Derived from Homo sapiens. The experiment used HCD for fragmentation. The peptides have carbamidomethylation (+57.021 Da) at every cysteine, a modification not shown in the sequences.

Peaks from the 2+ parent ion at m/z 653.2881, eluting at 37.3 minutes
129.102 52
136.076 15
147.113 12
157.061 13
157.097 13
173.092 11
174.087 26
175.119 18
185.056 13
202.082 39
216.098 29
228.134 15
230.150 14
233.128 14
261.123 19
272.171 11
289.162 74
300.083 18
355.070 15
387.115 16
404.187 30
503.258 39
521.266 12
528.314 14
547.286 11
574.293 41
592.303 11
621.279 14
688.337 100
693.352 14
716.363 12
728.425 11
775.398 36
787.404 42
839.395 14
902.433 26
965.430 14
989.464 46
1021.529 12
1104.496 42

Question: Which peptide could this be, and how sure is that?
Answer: NSDSDVNAVDNR
Reliability: confident

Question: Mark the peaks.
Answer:
mz,ion
174.09,a2
175.12,y1
185.06,b2-NH3
202.08,b2
289.16,y2
300.08,b3-NH3
387.12,b4-NH3
404.19,y3
503.26,y4
574.29,y5
688.34,y6
787.40,y7
902.43,y8
989.46,y9
1104.50,y10

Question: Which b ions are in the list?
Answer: b2.